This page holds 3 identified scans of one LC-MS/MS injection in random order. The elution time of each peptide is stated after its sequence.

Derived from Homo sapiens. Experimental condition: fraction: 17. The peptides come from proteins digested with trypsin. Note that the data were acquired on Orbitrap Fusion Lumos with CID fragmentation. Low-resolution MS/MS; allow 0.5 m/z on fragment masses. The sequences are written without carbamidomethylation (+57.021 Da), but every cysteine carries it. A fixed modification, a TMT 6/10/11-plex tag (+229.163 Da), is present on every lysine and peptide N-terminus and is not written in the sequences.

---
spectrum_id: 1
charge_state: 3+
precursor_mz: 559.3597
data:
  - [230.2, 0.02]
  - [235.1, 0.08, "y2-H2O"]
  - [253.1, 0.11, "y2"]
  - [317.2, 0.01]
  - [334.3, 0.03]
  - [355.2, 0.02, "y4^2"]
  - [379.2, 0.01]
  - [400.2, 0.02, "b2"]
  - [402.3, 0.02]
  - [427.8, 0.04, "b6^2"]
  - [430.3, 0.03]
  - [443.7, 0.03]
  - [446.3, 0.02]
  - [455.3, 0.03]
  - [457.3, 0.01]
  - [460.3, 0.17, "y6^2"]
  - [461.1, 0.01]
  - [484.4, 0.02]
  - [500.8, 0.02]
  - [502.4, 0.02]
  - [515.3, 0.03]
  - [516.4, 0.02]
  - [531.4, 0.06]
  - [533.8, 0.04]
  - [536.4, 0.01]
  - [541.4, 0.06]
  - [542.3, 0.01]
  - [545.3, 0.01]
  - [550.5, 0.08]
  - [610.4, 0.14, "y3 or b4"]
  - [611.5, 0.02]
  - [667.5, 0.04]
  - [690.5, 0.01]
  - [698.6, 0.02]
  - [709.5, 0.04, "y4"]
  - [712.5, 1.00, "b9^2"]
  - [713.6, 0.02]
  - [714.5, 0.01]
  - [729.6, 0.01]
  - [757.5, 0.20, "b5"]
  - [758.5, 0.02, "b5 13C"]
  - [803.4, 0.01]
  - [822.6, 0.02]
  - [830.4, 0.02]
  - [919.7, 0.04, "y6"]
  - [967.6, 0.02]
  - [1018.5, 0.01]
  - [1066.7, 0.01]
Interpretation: GLPLFPLVKPH - 99%
Eluted at 119.9 min

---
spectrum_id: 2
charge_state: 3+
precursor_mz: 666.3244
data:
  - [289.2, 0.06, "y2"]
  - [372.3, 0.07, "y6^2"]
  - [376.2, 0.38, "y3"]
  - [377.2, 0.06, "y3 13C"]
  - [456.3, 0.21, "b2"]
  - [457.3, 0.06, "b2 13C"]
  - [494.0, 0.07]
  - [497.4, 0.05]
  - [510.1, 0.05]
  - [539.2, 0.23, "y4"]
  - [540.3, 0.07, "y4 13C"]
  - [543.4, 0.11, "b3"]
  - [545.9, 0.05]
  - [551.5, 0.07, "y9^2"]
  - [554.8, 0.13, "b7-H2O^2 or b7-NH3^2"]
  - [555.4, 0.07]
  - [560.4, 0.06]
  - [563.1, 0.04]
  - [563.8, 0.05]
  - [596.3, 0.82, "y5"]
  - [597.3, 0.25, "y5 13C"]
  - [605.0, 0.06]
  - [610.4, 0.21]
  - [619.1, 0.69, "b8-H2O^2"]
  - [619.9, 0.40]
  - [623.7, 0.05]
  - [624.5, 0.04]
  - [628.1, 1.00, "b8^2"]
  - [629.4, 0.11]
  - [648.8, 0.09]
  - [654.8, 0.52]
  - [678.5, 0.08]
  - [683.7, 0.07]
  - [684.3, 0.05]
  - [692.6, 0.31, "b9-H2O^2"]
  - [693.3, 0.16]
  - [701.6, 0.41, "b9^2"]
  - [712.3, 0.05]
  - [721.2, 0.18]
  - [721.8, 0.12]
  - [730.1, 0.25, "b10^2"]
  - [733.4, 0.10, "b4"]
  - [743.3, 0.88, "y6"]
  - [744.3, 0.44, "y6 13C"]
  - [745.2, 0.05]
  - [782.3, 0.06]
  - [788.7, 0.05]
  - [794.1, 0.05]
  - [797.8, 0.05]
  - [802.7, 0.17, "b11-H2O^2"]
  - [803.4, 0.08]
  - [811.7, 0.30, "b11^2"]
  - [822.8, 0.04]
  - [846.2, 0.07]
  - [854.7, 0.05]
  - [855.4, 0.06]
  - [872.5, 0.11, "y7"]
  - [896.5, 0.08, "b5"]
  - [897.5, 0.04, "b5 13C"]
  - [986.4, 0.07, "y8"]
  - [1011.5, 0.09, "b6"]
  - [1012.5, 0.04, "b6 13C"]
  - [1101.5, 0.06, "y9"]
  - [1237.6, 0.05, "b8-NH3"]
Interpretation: LISW[Trp->Kynurenin]YDNEFGYSNR - 90%
Eluted at 109.0 min

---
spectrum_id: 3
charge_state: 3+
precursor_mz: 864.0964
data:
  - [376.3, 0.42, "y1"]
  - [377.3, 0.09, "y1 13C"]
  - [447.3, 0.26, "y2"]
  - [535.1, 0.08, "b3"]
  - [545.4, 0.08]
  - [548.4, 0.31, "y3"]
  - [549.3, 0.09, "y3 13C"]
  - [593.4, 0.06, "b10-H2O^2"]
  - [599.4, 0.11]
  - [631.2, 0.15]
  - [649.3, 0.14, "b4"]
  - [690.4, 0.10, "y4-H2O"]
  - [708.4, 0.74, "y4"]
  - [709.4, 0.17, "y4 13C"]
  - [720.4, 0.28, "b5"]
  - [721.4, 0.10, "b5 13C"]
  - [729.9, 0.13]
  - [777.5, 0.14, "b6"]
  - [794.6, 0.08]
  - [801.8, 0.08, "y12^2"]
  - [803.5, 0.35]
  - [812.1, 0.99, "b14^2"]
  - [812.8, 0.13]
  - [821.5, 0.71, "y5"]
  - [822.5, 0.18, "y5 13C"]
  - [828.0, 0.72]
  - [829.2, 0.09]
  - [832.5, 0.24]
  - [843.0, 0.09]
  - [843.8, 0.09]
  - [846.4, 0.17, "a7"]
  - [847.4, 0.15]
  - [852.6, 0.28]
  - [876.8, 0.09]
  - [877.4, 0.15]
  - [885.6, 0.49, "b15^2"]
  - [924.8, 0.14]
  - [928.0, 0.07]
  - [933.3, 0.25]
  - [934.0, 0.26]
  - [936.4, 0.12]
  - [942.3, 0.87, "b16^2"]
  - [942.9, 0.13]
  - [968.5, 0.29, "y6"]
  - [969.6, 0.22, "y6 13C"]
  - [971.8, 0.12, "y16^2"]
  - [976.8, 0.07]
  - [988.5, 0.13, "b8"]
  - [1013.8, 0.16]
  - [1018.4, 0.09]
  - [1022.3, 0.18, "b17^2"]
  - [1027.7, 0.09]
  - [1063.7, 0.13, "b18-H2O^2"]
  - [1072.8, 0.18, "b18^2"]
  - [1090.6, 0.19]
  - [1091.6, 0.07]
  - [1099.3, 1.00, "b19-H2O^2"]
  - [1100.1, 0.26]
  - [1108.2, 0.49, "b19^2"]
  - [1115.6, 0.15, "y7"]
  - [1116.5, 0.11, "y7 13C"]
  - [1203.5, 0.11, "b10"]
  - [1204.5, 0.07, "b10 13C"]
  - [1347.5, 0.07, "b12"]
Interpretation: SM[Oxidation]ANAGPNTNGSQFFICTAK - 99%
Eluted at 82.7 min